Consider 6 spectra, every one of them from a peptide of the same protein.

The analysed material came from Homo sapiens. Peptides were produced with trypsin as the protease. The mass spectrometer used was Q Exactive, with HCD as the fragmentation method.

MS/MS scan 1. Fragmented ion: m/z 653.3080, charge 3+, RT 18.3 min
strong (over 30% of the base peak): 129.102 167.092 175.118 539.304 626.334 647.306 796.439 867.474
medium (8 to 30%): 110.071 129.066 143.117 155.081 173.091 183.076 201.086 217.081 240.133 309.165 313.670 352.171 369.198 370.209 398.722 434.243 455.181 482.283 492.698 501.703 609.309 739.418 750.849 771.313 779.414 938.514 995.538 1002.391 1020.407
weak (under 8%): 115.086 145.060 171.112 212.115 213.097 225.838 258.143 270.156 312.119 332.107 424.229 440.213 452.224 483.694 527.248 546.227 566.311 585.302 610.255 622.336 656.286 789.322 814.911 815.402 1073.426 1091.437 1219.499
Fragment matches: y1 +R at 175.118; y2 +H[Carbamidomethyl] at 369.198; y3 +L at 482.283; y4 +G at 539.304; y4++ at 270.156; y5 +S at 626.334; y5++ at 313.670; y6 +L at 739.418; y6++ at 370.209; y7 +G at 796.439; y7++ at 398.722; y8 +A at 867.474; y8++ at 434.243; y9 +A at 938.514; y10 +G at 995.538; y12++ +SS at 585.302; y15++ +SED at 750.849; b2 +EA at 201.086; b7 at 789.322; b10 +SSG at 1020.407; b11 +A at 1091.437; b11++ at 546.227; b13 +AG at 1219.499; b13++ at 610.255; y2-NH3 at 352.171; y5-NH3 at 609.309; y7-NH3 at 779.414; b2-H2O at 183.076; b3-H2O at 312.119; b4-H2O at 440.213; b5-H2O at 527.248; b6-H2O at 656.286; b7-H2O at 771.313; b10-H2O at 1002.391; b10-H2O++ at 501.703; b11-H2O at 1073.426; a2 at 173.091; precursor-H2O+++ at 647.306; internal-GA at 129.066; internal-GL-CO at 143.117; internal-SG at 145.060; internal-GL at 171.112; internal-SE at 217.081; internal-EK-H2O at 240.133; internal-EK at 258.143; internal-SED at 332.107; internal-SGLH[Carbamidomethyl] at 452.224; Imm-H at 110.071
Likeliest peptide: EAEKSEDSSGAAGLSGLH[Carbamidomethyl]R (90%)

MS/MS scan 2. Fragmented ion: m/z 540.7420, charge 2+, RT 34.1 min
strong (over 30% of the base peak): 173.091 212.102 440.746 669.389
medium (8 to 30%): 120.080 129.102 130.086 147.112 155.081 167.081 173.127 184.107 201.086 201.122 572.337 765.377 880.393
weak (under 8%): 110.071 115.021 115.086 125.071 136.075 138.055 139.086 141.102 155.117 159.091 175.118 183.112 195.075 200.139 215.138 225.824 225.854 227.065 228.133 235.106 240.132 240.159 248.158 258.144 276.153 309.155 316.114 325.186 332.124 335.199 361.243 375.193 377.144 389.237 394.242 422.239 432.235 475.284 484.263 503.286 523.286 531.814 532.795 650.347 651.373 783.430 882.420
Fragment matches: y1 +K at 147.112; y2 +E at 276.153; y3 +L at 389.237; y4 +N at 503.286; y5 +F at 650.347; y6 +N[Deamidated] at 765.377; y7 +D at 880.393; b2 +AE at 201.086; b3 +D at 316.114; y1-H2O at 129.102; y1-NH3 at 130.086; y2-H2O at 258.144; a2 at 173.091; internal-N[Deamidated]FN at 377.144; Imm-F at 120.080
Likeliest peptide: AEDN[Deamidated]FNLEK (99%)

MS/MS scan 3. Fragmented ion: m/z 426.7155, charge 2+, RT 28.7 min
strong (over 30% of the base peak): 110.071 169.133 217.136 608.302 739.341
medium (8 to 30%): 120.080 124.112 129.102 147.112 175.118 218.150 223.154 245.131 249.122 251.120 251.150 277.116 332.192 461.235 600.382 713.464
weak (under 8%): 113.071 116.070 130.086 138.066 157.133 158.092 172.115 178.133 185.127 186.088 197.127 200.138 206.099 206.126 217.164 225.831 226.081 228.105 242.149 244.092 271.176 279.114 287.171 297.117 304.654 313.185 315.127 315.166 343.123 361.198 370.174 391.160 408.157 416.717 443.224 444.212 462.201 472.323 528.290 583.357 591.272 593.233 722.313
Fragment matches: y1 +K at 147.112; y2 +A at 218.150; y3 +N at 332.192; y4 +E at 461.235; y5 +F at 608.302; y5++ at 304.654; y6 +M at 739.341; y6++ at 370.174; b2 +LM at 245.131; y1-H2O at 129.102; y1-NH3 at 130.086; y2-H2O at 200.138; y3-NH3 at 315.166; y4-H2O at 443.224; y4-NH3 at 444.212; y5-NH3 at 591.272; y6-NH3 at 722.313; a2 at 217.136; internal-NA-CO at 158.092; internal-NA at 186.088; internal-EN-H2O at 226.081; internal-EN at 244.092; internal-FE-CO at 249.122; internal-MF-CO at 251.120; internal-FE at 277.116; internal-MF at 279.114; internal-ENA-H2O at 297.117; internal-ENA at 315.127; internal-FEN at 391.160; internal-MFE at 408.157; Imm-F at 120.080
Likeliest peptide: LMFENAK (99%)

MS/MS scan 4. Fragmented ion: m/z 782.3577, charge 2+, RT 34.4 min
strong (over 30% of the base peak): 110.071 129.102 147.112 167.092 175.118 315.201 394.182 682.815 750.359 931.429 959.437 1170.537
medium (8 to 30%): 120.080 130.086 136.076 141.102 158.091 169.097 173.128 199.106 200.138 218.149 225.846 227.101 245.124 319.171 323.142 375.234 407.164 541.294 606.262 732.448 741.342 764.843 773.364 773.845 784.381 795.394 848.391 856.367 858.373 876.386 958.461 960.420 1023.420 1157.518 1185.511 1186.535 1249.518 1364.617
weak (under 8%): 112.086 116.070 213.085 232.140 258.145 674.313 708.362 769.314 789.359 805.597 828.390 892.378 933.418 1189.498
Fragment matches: y1 +R at 175.118; y3 +LS at 375.234; y6 +FGE at 708.362; y7 +S at 795.394; y8 +Y at 958.461; y10 +PD at 1170.537; y11 +H[Carbamidomethyl] at 1364.617; y11++ at 682.815; b3 +AQH[Carbamidomethyl] at 394.182; b5 +PD at 606.262; b6 +Y at 769.314; b7 +S at 856.367; b10 +FGE at 1189.498; y1-NH3 at 158.091; y2-NH3 at 245.124; precursor-H2O++ at 773.364; precursor-NH3++ at 773.845; internal-H[Carbamidomethyl]PD at 407.164; Imm-H at 110.071; Imm-R-NH3 at 112.086; Imm-F at 120.080; Imm-Y at 136.076
Likeliest peptide: AQH[Carbamidomethyl]PDYSFGELSR (90%)

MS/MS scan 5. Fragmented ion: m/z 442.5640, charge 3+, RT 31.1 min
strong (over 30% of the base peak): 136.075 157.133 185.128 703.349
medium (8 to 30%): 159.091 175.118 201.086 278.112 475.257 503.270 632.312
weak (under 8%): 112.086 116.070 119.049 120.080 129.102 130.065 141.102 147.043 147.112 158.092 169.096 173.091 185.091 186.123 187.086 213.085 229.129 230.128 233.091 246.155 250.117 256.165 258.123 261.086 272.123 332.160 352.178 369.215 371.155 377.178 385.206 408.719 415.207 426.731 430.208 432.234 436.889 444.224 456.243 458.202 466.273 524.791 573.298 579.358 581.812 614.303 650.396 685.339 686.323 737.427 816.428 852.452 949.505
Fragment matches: y1 +R at 175.118; y3 +YK at 466.273; y4 +I at 579.358; y5 +A at 650.396; y6 +S at 737.427; y6++ at 369.215; y7 +N[Deamidated] at 852.452; y7++ at 426.731; y8 +P at 949.505; y8++ at 475.257; y9++ +V at 524.791; y10++ +N at 581.812; b2 +YN at 278.112; b3 +V at 377.178; y1-NH3 at 158.092; y10-NH3++ at 573.298; b2-NH3 at 261.086; a2 at 250.117; precursor-NH3+++ at 436.889; internal-PN[Deamidated]SA at 371.155; Imm-R-NH3 at 112.086; Imm-Y at 136.075
Likeliest peptide: YNVPN[Deamidated]SAIYKR (99%)

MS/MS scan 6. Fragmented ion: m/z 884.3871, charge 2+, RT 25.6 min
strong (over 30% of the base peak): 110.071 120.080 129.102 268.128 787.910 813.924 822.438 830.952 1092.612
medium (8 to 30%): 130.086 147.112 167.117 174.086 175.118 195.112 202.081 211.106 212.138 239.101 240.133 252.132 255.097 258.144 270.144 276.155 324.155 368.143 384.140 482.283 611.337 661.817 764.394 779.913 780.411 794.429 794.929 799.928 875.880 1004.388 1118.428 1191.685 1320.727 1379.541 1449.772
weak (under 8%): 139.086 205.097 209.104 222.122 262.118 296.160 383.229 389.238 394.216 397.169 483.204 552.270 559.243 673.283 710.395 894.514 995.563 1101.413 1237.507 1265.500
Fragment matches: y1 +K at 147.112; y2 +E at 276.155; y3 +L at 389.238; y6 +NFN at 764.394; y11++ at 661.817; b2 +NS at 202.081; b9 at 1004.388; b10 +N at 1118.428; b11 +F at 1265.500; b12 +N at 1379.541; y1-H2O at 129.102; y1-NH3 at 130.086; y2-H2O at 258.144; b10-NH3 at 1101.413; a2 at 174.086; a11 at 1237.507; precursor-NH3++ at 875.880; Imm-F at 120.080
Likeliest peptide: NSEDSRAEDNFNLEK (99%)

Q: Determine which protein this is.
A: Protein polybromo-1 (PBRM1, Q86U86).